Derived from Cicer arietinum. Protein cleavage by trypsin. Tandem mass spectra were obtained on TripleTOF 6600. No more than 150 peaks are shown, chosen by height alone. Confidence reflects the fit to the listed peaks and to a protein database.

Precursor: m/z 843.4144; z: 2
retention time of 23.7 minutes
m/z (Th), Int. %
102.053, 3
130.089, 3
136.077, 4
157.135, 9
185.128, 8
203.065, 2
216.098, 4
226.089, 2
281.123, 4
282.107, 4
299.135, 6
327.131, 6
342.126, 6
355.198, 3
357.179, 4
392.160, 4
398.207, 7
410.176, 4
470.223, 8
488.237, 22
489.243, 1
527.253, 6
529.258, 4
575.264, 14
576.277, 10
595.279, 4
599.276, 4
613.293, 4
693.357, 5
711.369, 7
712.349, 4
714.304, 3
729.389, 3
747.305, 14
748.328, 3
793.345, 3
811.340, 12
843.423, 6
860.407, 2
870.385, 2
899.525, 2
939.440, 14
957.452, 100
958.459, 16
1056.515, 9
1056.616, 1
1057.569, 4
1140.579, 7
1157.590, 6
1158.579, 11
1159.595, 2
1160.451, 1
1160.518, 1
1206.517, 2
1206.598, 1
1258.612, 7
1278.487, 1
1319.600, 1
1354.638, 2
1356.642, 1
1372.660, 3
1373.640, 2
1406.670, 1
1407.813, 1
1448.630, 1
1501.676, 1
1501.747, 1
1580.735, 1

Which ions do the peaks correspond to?
- 488.237: y4+
- 575.264: y5+
- 747.305: y7+
- 860.407: y8+
- 957.452: y9+
- 1056.515: y10+
- 1157.590: y11+
- 1258.612: y12+
- 1372.660: y13+
- 1501.676: y14+
- 185.128: b2+
- 529.258: b5+
- 729.389: b7+
- 470.223: y4-H2O+
- 939.440: y9-H2O+
- 1354.638: y13-H2O+
- 613.293: b6-NH3+
- 711.369: b7-H2O+
- 712.349: b7-NH3+
- 1406.670: b14-H2O+
- 157.135: a2+
- 203.065: DS internal
- 216.098: NT internal
- 357.179: LEN internal
- 489.243: y4+ M+1
- 958.459: y9+ M+1

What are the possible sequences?
ALENTTVPIGDSPEDK
Probability: 0.99

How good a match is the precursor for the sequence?
Expected m/z 843.4151; deviation -0.8 ppm.